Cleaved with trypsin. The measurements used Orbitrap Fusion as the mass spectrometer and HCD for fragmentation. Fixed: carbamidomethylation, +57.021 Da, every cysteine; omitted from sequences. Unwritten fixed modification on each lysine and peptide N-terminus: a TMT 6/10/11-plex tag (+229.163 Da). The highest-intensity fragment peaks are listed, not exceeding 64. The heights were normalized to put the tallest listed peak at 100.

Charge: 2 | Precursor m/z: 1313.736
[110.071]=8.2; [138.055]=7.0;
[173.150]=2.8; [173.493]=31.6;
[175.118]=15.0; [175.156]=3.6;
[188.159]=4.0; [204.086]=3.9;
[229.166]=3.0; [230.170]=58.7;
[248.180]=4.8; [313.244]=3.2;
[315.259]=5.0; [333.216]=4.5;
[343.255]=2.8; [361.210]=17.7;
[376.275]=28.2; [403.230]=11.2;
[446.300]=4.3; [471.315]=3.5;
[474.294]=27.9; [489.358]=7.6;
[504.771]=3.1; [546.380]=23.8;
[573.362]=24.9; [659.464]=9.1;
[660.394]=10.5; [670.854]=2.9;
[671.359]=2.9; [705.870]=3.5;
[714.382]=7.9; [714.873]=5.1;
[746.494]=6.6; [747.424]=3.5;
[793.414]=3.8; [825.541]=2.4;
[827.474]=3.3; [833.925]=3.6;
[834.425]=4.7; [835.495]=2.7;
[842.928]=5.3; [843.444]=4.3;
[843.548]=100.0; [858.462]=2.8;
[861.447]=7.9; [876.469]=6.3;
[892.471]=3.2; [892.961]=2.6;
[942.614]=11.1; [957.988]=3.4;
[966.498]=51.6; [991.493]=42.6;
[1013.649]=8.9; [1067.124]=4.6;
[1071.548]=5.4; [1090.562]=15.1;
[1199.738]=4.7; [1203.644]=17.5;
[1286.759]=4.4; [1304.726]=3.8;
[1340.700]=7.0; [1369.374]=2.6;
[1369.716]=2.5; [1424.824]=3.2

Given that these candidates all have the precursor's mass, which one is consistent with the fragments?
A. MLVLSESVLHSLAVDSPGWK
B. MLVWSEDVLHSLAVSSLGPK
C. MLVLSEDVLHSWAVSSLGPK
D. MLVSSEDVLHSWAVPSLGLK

D, which is MLVSSEDVLHSWAVPSLGLK. Matching the b and y ions to the spectrum gives 4 for A, 5 for B, 4 for C and 23 for D.

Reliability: 99%
Labelled peaks: 110.071 imm H, 230.170 cleaved tag, 333.216 a1, 361.210 b1, 376.275 y1, 446.300 a2, 474.294 b2, 489.358 y2, 546.380 y3, 573.362 b3, 659.464 y4, 660.394 b4, 670.854 b10++, 671.359 b10++ iso1, 746.494 y5, 747.424 b5, 825.541 y6-H2O, 833.925 b13-H2O++, 834.425 b13-H2O++ iso1, 842.928 b13++, 843.548 y6, 858.462 b6-H2O, 876.469 b6, 892.471 b14++, 942.614 y7, 991.493 b7, 1013.649 y8, 1090.562 b8, 1199.738 y9, 1203.644 b9, 1286.759 y10, 1304.726 precursor-H2O++, 1340.700 b10